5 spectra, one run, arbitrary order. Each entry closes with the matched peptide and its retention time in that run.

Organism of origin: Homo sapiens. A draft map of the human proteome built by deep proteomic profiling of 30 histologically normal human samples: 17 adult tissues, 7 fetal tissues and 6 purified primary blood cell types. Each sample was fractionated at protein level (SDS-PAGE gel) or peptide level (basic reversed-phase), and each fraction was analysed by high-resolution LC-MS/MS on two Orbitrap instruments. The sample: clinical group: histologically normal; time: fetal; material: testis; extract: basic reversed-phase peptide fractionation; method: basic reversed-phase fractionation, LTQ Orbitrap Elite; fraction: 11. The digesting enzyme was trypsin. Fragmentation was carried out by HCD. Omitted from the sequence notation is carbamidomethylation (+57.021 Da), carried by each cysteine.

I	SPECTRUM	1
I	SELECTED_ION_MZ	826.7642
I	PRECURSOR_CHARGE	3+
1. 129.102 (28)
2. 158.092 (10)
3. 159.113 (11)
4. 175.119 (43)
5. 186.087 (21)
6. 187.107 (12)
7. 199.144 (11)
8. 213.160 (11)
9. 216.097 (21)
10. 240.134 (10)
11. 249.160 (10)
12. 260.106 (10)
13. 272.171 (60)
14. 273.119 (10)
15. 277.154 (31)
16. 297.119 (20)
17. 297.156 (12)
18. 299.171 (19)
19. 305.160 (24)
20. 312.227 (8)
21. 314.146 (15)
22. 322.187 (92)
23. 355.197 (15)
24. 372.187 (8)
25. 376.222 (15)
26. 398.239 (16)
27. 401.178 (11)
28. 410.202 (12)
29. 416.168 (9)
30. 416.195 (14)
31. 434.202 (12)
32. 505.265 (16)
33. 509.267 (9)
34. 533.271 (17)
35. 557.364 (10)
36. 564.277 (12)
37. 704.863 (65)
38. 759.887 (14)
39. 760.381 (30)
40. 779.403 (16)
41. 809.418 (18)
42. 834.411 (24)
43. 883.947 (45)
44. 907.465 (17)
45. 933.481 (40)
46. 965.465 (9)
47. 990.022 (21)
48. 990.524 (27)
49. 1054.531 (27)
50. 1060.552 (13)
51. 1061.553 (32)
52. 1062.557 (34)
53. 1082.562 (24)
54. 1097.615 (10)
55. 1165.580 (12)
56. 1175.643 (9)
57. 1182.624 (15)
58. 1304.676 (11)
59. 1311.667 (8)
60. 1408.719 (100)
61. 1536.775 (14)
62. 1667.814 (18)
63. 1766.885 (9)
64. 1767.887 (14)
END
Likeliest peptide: VSQGQLVVMQPEKFQSKYEPR
Match confidence: firm, 99%
Explained peaks:
  1408.719 y11
  704.863 y11++
  272.171 y2
  883.947 y14++
  175.119 y1
  933.481 y15++
  760.381 y12-NH3++
  990.524 y16++ iso1
  1054.531 y8
  834.411 y13++
  1082.562 y18++
  216.097 int SQ
  186.087 int QG
  990.022 y16++
  299.171 int GQL
  1667.814 y13
  533.271 int EKFQ
  907.465 y7
  779.403 y6
  398.239 int GQLV
  355.197 int PEK
  314.146 int QGQ
  1182.624 y9
  1767.887 y14 iso1
  759.887 y12-H2O++
  1536.775 y12
  297.156 b3-H2O
  564.277 y4
  187.107 b2
  159.113 a2
  401.178 int SQGQ
  199.144 int VV
  213.160 int LV
  158.092 y1-NH3
  273.119 int SQG
  260.106 int MQ
  1766.885 y14
  312.227 int LVV
  372.187 b4
  1311.667 y10
Recorded at 37.5 min

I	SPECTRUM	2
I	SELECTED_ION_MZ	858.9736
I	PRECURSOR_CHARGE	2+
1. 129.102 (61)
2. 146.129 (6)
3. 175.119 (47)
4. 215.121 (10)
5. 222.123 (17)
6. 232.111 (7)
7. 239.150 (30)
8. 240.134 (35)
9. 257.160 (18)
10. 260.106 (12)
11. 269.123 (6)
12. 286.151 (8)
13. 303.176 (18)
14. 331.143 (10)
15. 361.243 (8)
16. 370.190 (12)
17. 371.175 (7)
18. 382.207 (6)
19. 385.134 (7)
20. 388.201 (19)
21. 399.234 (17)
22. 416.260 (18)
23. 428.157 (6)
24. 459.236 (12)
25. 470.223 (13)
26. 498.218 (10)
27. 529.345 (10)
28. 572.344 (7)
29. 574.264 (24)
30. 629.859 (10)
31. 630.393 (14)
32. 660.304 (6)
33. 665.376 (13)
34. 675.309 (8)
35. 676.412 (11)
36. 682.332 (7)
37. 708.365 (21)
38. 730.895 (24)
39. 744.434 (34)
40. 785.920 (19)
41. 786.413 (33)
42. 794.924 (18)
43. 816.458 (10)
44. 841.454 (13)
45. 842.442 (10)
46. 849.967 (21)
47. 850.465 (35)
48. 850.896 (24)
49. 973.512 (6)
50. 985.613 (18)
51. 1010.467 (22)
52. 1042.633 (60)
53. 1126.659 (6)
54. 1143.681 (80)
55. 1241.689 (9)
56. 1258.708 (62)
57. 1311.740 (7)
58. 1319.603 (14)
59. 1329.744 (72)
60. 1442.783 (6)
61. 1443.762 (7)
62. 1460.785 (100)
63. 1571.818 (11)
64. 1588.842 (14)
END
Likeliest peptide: KQMADTGKLNTLLQR
Match confidence: firm, 99%
Explained peaks:
  1460.785 y13
  1143.681 y10
  1329.744 y12
  1258.708 y11
  1042.633 y9
  175.119 y1
  850.465 p-NH3++
  240.134 b2-NH3
  744.434 y6
  786.413 y14-NH3++
  239.150 b2-H2O
  574.264 b5
  730.895 y13++
  849.967 p-H2O++
  785.920 y14-H2O++
  388.201 b3
  985.613 y8
  794.924 y14++
  303.176 y2
  416.260 y3
  257.160 b2
  399.234 y3-NH3
  630.393 y5
  1588.842 y14
  665.376 y12++
  260.106 int QM
  370.190 b3-H2O
  459.236 b4
  1571.818 y14-NH3
  629.859 y11++
  331.143 int QMA
  529.345 y4
  1241.689 y11-NH3
  675.309 b6
  286.151 y2-NH3
  371.175 b3-NH3
  1443.762 y13-NH3
  572.344 y10++
  232.111 int QM-CO
  1311.740 y12-H2O
  1442.783 y13-H2O
  1126.659 y10-NH3
  973.512 b9
Recorded at 31.9 min

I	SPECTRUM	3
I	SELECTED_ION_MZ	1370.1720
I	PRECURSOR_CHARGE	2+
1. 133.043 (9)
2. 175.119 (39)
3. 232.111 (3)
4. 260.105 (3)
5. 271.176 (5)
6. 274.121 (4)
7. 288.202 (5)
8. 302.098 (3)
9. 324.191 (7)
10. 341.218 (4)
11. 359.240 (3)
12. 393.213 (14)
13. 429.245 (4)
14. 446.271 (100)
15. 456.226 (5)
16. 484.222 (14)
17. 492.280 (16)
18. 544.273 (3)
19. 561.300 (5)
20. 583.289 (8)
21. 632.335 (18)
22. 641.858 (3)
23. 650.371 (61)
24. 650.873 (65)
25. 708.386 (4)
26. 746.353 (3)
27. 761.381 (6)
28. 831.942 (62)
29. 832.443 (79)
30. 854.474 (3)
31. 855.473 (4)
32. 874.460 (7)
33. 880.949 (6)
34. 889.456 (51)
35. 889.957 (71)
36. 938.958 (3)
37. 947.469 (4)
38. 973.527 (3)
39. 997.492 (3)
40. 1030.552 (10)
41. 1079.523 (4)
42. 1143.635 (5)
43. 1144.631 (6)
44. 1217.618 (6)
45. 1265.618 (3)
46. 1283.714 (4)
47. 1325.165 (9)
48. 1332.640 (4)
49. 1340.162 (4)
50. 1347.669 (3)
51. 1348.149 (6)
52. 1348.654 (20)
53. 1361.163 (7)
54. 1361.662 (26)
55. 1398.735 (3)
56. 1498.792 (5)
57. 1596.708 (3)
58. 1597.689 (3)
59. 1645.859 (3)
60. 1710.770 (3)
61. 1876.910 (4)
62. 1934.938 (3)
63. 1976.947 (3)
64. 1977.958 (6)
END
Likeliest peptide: [-17.0265]-QVICVYTDDFTDRLGVLEADSAIR
Match confidence: firm, 99%
Explained peaks:
  446.271 y4
  832.443 y15++ iso1
  889.957 y16++ iso1
  650.873 y12++ iso1
  831.942 y15++
  650.371 y12++
  889.456 y16++
  175.119 y1
  1361.662 p-NH3++
  632.335 y6
  484.222 b4
  1030.552 y10
  133.043 imm. C(cam)
  583.289 b5
  1361.163 p-H2O++
  324.191 b3
  874.460 y8
  880.949 y16-NH3++
  1977.958 y18-NH3 iso1
  1144.631 y11 iso1
  761.381 y7
  456.226 a4
  1143.635 y11
  288.202 y2
  1498.792 y14-NH3
  271.176 y2-NH3
  561.300 y5
  429.245 y4-NH3
  274.121 int IC
  1596.708 b13
  232.111 int CV-CO
  260.105 int CV
  746.353 b6
  359.240 y3
  997.492 y18++
  973.527 y9
  1645.859 y15-NH3
  1976.947 y18-NH3
  641.858 y12-NH3++
  544.273 y5-NH3
Recorded at 72.2 min

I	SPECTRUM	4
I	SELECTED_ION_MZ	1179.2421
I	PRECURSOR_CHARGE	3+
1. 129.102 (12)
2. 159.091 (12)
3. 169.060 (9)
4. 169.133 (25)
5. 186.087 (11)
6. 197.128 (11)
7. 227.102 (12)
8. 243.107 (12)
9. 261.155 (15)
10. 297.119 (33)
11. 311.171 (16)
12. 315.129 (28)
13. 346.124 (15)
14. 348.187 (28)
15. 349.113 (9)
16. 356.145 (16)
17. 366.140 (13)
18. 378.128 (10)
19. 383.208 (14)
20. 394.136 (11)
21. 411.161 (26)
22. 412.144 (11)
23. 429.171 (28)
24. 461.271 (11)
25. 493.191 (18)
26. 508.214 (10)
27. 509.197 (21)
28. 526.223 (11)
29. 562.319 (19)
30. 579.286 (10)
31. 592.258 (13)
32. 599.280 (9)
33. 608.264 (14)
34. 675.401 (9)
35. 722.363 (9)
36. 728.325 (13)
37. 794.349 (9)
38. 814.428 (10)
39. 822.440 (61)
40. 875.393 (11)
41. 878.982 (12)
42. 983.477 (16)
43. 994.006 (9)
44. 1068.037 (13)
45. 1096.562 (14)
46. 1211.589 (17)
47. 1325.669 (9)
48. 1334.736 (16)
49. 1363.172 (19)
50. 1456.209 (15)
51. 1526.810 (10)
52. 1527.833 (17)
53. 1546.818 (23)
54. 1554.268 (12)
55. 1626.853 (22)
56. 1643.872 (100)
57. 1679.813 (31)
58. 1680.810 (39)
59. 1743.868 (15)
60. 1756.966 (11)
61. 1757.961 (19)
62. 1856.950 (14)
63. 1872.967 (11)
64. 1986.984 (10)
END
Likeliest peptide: EGQNPVWSEEFVFDDLPPDINRFEITLSNK
Match confidence: firm, 99%
Explained peaks:
  1643.872 y14
  822.440 y14++
  297.119 b3-H2O
  315.129 b3
  348.187 y3
  429.171 b4
  411.161 b4-H2O
  169.133 int PV-CO
  1546.818 y13
  1626.853 y14-NH3
  509.197 b5-NH3
  1363.172 y23++
  1757.961 y15 iso1
  562.319 y5
  493.191 int SEEF
  1334.736 y11
  311.171 int NPV
  346.124 int SEE
  261.155 y2
  1456.209 y24++
  608.264 b6-NH3
  383.208 int PVW
  728.325 int PVWSEE
  878.982 y15++
  159.091 imm. W
  1554.268 y26++
  129.102 y1-H2O
  243.107 int QN
  1756.966 y15
  526.223 b5
  186.087 int GQ
  412.144 b4-NH3
  197.128 int PV
  461.271 y4
  378.128 int FDD
  508.214 b5-H2O
  599.280 int PVWSE
  994.006 y17++
  675.401 y6
  794.349 b7-NH3
  169.060 b2-H2O
Recorded at 72.7 min

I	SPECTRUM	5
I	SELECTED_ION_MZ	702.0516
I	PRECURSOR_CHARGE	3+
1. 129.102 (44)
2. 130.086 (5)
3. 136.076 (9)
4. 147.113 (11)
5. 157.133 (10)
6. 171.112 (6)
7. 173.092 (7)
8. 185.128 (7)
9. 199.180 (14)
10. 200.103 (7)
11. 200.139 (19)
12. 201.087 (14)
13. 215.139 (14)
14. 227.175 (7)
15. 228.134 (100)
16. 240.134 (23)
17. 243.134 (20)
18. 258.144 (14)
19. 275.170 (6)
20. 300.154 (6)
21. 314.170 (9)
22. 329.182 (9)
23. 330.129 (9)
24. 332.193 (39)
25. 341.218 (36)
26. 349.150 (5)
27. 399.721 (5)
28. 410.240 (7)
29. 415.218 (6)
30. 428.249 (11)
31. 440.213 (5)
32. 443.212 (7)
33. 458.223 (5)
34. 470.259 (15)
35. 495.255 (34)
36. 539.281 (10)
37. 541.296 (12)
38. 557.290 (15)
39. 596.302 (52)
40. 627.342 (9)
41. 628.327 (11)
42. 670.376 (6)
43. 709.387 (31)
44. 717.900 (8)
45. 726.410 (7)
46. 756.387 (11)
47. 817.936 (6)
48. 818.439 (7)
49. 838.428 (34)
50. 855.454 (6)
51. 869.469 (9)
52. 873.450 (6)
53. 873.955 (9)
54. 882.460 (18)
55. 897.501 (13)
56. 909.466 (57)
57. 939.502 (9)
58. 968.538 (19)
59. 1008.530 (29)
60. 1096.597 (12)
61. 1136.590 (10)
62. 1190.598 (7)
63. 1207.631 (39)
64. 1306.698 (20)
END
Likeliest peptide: [+43.0058]-ALIEAEKVAQVAEITYGQK
Match confidence: firm, 99%
Explained peaks:
  228.134 b2
  909.466 y8
  596.302 y5
  129.102 y1-H2O
  1207.631 y11
  332.193 y3
  341.218 b3
  838.428 y7
  495.255 y4
  709.387 y6
  1008.530 y9
  243.134 int IE
  1306.698 y12
  200.139 a2
  968.538 b9
  882.460 y16++
  470.259 b4
  199.180 int LI-CO
  215.139 int IT
  258.144 y2-NH3
  201.087 int EA
  897.501 b8
  1096.597 b10
  541.296 b5
  428.249 int AEKV
  147.113 y1
  1136.590 y10
  873.955 y16-NH3++
  136.076 imm. Y
  314.170 int IEA
  330.129 int EAE
  329.182 int AEK
  717.900 y13++
  818.439 y15++ iso1
  1190.598 y11-NH3
  443.212 int IEAE
  200.103 int AQ
  173.092 int EA-CO
  227.175 int LI
  275.170 y2
  415.218 int AEIT
  171.112 int VA
  300.154 int VAE
  817.936 y15++
  873.450 y16-H2O++
  399.721 b7++
  130.086 y1-NH3
  458.223 int EAEK
  349.150 int YGQ
Recorded at 70.5 min